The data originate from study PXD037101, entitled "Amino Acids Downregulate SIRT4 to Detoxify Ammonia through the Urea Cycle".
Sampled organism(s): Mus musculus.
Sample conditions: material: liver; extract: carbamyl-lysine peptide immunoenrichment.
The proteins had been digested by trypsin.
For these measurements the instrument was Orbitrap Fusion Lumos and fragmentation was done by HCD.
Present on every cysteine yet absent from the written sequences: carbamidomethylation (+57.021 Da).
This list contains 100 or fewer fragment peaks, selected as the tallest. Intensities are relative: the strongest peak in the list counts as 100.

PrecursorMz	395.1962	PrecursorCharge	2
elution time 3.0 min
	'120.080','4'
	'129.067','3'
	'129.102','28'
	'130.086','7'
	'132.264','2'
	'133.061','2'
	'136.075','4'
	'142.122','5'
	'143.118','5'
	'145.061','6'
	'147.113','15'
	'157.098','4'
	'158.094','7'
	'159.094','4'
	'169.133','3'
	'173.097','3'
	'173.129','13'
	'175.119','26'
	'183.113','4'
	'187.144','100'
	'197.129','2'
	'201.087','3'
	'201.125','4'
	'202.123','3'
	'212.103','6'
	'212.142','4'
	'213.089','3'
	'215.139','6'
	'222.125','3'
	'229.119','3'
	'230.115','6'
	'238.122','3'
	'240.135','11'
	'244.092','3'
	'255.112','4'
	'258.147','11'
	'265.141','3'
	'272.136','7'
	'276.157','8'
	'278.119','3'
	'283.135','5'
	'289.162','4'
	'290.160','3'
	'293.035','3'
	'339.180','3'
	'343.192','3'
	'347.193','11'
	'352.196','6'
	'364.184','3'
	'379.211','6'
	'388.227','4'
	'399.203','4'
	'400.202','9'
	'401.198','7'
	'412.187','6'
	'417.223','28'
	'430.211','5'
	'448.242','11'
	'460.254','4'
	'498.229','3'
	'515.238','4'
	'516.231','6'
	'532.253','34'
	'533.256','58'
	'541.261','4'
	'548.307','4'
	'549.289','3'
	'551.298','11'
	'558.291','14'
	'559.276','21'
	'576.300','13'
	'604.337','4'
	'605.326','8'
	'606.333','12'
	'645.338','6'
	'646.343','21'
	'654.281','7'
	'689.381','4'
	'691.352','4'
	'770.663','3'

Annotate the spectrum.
{"532.253": "y4", "417.223": "y3", "175.119": "y1", "258.147": "b3", "240.135": "b3-H2O", "400.202": "y3-NH3", "158.094": "y1-NH3", "272.136": "y2-NH3", "145.061": "b2", "645.338": "y5", "289.162": "y2"}

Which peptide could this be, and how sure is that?
GSLDQNR
Match probability: 98%